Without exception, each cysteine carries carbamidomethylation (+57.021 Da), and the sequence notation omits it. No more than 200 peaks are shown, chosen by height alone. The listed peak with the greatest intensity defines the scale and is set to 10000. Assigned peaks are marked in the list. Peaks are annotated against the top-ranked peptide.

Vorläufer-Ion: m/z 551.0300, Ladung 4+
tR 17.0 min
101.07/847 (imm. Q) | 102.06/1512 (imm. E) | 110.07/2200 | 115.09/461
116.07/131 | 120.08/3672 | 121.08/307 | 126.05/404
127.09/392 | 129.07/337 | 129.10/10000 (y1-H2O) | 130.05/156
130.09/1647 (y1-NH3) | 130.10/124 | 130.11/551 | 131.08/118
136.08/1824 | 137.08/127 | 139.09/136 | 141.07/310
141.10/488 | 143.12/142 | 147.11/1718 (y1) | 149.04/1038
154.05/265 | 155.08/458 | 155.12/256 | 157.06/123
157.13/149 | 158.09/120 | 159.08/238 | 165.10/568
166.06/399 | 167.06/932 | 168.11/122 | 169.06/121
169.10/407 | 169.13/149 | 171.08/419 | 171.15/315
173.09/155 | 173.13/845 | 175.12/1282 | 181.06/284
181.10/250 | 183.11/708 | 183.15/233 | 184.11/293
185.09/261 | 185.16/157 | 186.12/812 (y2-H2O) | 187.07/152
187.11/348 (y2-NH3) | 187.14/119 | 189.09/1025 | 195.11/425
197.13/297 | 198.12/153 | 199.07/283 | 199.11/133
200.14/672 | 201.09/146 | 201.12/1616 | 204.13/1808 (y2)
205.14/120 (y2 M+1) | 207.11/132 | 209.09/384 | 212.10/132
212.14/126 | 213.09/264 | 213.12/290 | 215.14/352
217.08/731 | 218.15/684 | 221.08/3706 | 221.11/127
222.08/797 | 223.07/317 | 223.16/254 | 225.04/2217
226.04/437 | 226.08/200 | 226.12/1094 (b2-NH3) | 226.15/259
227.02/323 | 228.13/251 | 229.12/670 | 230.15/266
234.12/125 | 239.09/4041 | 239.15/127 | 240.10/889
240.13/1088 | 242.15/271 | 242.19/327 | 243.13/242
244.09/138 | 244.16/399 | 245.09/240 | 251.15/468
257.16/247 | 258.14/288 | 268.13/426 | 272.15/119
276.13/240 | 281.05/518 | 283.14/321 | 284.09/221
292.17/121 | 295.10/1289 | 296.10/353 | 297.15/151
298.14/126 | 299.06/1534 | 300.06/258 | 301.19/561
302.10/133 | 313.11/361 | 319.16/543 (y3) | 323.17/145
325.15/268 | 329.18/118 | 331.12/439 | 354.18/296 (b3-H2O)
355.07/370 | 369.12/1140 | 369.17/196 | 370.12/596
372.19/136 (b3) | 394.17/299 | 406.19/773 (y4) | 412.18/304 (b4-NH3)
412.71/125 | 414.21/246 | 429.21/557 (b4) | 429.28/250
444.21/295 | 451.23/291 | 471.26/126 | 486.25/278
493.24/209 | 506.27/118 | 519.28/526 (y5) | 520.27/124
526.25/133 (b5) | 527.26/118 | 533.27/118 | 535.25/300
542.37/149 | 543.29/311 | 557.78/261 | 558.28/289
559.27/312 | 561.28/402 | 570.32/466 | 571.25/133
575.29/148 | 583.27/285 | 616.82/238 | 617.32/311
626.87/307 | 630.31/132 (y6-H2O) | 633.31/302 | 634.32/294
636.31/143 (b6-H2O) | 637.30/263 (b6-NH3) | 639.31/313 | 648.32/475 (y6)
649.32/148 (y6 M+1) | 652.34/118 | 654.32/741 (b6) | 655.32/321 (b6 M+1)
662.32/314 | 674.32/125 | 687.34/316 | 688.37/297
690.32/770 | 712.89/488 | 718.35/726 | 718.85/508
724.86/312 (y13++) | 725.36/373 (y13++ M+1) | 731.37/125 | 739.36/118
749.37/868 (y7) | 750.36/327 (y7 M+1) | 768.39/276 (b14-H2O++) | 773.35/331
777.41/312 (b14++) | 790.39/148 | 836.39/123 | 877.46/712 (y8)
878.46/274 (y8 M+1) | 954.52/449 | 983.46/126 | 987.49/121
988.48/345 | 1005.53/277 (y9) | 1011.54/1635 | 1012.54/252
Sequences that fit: {"NKEGPQVSENLQKTELSDGK": "99%"}
Chemical formula: C91H153N27O36; Mass error: -2.8 ppm; Bonds covered: 14 of 19; Protein match: Nuclear receptor coactivator 7 (NCOA7, Q8NI08); Protein's organism: Homo sapiens; Observed mass: 2200.091 Da

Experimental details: Organism: Homo sapiens. Sample details: strain: HUVEC (primary human umbilical vein endothelial cells); material: endothelial cells; treatment: interleukin 1-beta; extract: cytoplasmic fraction; method: Q Exactive, data-dependent acquisition, label-free. Proteins were cut into peptides with trypsin. Fragmentation mode: HCD.